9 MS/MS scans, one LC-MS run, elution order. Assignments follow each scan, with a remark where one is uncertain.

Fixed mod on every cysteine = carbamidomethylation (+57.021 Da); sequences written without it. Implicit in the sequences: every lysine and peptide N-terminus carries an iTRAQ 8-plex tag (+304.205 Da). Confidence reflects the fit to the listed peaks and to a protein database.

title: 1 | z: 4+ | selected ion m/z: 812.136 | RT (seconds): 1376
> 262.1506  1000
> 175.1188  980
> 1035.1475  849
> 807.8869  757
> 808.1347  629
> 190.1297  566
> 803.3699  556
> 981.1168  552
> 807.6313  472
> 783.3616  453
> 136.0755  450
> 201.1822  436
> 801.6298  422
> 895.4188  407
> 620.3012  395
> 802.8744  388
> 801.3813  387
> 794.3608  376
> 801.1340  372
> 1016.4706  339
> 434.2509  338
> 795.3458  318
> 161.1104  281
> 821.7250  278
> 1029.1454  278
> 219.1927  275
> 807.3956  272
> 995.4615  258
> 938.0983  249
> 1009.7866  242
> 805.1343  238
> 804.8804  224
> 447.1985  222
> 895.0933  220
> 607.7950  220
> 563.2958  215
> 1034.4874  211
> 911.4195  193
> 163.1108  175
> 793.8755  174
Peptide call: EETSSGYRPYRPTSGSSSTQYTQESR [90%]
PTMs: only the fixed ones
Source protein: EGF-like domain-containing protein (C7M84_016832, A0A3R7QEV9)
Protein's organism: Penaeus vannamei
Interpreted peaks: 136.0755 Imm-Y, 175.1188 y1, 262.1506 y2, 434.2509 b1, 563.2958 b2, 607.7950 b8^2+, 620.3012 y5, 783.3616 y6, 803.3699 y21^3+, 807.3956 b11-NH3^2+, 807.6313 precursor-H2O^4+, 807.8869 precursor-NH3^4+, 808.1347 precursor-NH3^4+ isotope, 821.7250 b20^3+, 895.4188 b6, 911.4195 y7, 938.0983 y25^3+, 995.4615 b24^3+, 1016.4706 y18^2+

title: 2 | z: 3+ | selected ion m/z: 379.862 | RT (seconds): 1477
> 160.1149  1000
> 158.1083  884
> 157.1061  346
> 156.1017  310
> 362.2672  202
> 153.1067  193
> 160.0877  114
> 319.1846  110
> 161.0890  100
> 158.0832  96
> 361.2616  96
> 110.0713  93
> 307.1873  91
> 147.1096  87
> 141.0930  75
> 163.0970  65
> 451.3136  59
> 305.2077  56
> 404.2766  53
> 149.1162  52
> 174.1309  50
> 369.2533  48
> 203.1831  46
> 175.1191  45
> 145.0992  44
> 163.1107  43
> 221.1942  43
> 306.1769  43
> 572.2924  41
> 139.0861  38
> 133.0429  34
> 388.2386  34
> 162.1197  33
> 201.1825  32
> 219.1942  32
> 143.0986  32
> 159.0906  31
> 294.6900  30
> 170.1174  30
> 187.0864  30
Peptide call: TCGGPWR [90%]
PTMs: only the fixed ones
Source protein: Uncharacterized protein (C7M84_016032, A0A3R7QFQ3)
Protein's organism: Penaeus vannamei
Interpreted peaks: 133.0429 Imm-C(cam), 159.0906 Imm-W, 175.1191 y1, 572.2924 y5

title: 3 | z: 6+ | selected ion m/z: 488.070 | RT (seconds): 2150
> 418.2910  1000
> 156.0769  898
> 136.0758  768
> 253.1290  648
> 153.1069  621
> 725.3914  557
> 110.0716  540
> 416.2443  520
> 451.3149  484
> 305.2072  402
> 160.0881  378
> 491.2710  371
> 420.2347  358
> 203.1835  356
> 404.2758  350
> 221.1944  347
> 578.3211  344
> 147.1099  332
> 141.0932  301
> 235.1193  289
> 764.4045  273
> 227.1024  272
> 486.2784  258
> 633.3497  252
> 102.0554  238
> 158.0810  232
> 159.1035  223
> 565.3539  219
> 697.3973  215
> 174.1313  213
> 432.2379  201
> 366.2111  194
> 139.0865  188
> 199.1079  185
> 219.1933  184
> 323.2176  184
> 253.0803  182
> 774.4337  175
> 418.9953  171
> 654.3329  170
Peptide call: DAYGQSDIEDSM(ox)ICAGVPEGGK [60%]
Interpreted peaks: 102.0554 Imm-E, 136.0758 Imm-Y, 305.2072 tag ion, 420.2347 b1, 451.3149 y1, 491.2710 b2, 565.3539 y3, 654.3329 b3

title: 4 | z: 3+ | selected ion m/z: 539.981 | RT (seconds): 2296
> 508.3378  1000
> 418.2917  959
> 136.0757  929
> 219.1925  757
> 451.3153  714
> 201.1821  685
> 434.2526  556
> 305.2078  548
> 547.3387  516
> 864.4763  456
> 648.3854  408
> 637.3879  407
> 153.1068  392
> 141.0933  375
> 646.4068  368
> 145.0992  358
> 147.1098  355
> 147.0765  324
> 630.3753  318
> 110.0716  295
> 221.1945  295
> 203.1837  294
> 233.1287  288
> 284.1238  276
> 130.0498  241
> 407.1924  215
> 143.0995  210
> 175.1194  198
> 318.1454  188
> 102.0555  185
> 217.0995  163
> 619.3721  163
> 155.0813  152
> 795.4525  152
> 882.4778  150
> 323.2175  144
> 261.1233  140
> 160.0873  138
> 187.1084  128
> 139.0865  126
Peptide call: EITFSVEGK [99%]
PTMs: only the fixed ones
Interpreted peaks: 102.0555 Imm-E, 434.2526 b1, 451.3153 y1, 508.3378 y2, 547.3387 b2, 619.3721 y3-H2O, 630.3753 b3-H2O, 637.3879 y3, 648.3854 b3, 795.4525 b4, 864.4763 b5-H2O, 882.4778 b5

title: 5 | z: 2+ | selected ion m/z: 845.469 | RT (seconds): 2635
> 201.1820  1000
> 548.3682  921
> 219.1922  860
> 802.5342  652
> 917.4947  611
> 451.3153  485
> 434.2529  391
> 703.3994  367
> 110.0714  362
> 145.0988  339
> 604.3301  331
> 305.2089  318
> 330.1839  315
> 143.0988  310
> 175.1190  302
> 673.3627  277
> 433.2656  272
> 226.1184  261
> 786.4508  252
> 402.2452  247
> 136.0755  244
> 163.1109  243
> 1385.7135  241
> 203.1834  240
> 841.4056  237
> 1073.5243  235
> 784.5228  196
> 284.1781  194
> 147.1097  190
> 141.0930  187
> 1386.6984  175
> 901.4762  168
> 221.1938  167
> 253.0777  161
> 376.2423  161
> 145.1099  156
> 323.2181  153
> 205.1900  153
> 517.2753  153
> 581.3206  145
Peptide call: EFMELGEVK [90%]
PTMs: only the fixed ones
Source protein: Putative la protein-like (C7M84_008248, A0A3R7R0A4)
Protein's organism: Penaeus vannamei
Interpreted peaks: 434.2529 b1, 451.3153 y1, 581.3206 b2, 841.4056 b4

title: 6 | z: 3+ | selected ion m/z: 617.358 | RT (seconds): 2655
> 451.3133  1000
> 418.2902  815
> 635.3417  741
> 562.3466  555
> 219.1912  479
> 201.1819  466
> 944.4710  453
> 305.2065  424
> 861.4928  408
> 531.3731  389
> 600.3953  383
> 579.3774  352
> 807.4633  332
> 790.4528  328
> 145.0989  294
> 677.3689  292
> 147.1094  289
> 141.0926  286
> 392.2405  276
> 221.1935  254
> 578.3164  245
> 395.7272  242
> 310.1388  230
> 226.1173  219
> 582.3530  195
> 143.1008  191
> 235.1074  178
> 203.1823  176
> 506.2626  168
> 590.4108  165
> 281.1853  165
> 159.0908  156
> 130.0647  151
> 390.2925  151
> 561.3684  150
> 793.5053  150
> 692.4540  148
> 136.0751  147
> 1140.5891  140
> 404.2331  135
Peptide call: SWGPPDLTLQK [99%]
PTMs: only the fixed ones
Source protein: Winged helix-turn-helix domain-containing protein (C7M84_022791, A0A3R7QYX2)
Protein's organism: Penaeus vannamei
Interpreted peaks: 159.0908 Imm-W, 310.1388 int. PPD, 392.2405 b1, 451.3133 y1, 562.3466 y2-NH3, 578.3164 b2, 579.3774 y2, 635.3417 b3, 692.4540 y3, 793.5053 y4, 944.4710 b6, 1140.5891 b8-H2O

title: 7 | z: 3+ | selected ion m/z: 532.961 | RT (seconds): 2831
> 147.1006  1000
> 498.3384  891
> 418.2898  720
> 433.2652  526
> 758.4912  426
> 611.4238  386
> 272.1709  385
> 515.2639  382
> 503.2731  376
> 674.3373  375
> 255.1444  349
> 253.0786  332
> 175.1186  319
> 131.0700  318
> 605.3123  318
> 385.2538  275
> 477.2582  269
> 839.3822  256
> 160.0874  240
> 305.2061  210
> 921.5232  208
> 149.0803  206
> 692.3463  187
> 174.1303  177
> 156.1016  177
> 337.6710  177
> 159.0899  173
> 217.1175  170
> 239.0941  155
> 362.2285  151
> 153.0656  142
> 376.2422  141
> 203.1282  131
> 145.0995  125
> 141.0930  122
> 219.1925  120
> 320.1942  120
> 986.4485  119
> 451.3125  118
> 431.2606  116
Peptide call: GDGASM(ox)FILLPR [99%]
PTMs: oxidation on M6
Source protein: Putative serine proteinase inhibitor (C7M84_022165, A0A3R7QNE7)
Protein's organism: Penaeus vannamei
Interpreted peaks: 175.1186 y1, 255.1444 y2-NH3, 272.1709 y2, 362.2285 b1, 385.2538 y3, 477.2582 b2, 498.3384 y4, 605.3123 b4, 611.4238 y5, 674.3373 b5-H2O, 692.3463 b5, 758.4912 y6, 839.3822 b6, 986.4485 b7

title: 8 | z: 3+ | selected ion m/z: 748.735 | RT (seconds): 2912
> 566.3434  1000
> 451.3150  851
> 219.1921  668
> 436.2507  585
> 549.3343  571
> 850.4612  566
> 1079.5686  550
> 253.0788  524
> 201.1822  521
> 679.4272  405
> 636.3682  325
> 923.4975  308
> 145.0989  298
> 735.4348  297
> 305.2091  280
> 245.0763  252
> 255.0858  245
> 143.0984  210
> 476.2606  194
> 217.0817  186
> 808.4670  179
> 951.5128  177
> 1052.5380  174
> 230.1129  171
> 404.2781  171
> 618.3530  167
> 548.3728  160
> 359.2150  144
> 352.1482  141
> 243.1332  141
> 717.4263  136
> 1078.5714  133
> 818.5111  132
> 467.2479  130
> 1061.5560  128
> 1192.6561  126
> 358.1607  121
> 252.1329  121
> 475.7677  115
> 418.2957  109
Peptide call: MISVDTQLEDEIDK [99%]
PTMs: only the fixed ones
Source protein: Uncharacterized protein (C7M84_009863, A0A423T5J3)
Protein's organism: Penaeus vannamei
Interpreted peaks: 217.0817 int. DT, 230.1129 int. TQ, 243.1332 int. LE, 245.0763 int. ED, 305.2091 tag ion, 358.1607 int. LED, 436.2507 b1, 451.3150 y1, 549.3343 b2, 566.3434 y2, 618.3530 b3-H2O, 636.3682 b3, 679.4272 y3, 717.4263 b4-H2O, 735.4348 b4, 808.4670 y4, 850.4612 b5, 923.4975 y5, 951.5128 b6, 1052.5380 y6, 1061.5560 b7-H2O, 1079.5686 b7, 1192.6561 b8

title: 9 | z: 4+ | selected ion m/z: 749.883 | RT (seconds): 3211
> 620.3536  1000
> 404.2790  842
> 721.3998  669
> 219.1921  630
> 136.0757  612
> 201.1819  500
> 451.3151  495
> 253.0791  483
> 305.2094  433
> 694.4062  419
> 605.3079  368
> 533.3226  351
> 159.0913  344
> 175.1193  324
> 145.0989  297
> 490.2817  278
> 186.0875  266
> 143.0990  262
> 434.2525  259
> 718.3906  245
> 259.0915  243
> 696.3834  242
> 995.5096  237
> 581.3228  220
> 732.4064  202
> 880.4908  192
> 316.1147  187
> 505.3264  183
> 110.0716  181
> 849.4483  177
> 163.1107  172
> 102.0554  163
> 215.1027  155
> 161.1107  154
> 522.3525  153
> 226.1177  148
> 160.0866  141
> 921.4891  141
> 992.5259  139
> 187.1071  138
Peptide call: EVYTNAEKSEEDQFLDALMR [90%]
PTMs: only the fixed ones
Source protein: Putative poly(U)-specific endoribonuclease-like (C7M84_015390, A0A3R7LWS7)
Protein's organism: Penaeus vannamei
Interpreted peaks: 102.0554 Imm-E, 136.0757 Imm-Y, 175.1193 y1, 305.2094 tag ion, 434.2525 b1, 490.2817 y4, 505.3264 a2, 533.3226 b2, 605.3079 y5, 696.3834 b3, 718.3906 y6

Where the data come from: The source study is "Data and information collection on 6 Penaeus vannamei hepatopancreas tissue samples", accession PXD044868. Organism: Penaeus vannamei. Conditions of this sample: material: hepatopancreas; treatment: white spot syndrome virus infection; time: 12 h post infection. Digestion: trypsin. Instrument = Q Exactive HF.